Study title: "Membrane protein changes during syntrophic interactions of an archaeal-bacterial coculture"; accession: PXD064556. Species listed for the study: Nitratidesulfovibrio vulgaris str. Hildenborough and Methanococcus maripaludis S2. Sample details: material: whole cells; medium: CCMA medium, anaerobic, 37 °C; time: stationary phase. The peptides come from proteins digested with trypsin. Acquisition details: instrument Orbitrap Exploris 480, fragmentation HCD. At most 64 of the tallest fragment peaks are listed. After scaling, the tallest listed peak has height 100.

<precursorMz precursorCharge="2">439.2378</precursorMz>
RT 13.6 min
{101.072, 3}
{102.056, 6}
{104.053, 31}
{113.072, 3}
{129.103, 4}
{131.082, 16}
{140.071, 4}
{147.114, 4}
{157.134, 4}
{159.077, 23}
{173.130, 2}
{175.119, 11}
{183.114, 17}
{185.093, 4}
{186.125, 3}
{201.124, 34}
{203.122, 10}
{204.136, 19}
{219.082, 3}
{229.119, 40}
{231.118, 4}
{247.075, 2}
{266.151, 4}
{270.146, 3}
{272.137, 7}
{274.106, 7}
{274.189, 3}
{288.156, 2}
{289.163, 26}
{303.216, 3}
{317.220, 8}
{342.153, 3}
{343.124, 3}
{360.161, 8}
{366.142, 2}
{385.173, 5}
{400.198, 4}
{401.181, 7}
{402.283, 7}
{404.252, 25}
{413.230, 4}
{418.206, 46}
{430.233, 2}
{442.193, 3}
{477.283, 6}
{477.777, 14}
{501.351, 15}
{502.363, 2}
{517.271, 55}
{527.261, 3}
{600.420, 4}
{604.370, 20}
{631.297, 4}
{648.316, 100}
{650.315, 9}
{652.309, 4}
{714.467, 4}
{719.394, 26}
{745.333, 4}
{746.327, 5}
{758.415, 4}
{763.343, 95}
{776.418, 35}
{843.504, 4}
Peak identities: 147.114 (y_1), 204.136 (y_2), 317.220 (y_3), 404.252 (y_4), 604.370 (y_6), 719.394 (y_7), 776.418 (y_8), 159.077 (b_2), 274.106 (b_3), 129.103 (y_1-H2O), 186.125 (y_2-H2O), 758.415 (y_8-H2O), 343.124 (b_4-H2O), 131.082 (a_2), 430.233 (parent-H2O^2), 270.146 (int. SIS-H2O), 288.156 (int. SIS)
Possible sequences: {"TGDSISIGK": 0.99}
Elemental formula: C36H64N10O15
Calculated mass: 876.4553 Da
Bond coverage: 7 of 8
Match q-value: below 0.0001
Apparently also in the isolation window: LDMVENR/2 at m/z 438.72, with 175.119 (y_1), 229.119 (b_2), 289.163 (y_2), 360.161 (b_3), 418.206 (y_3), 648.316 (y_5), 763.343 (y_6)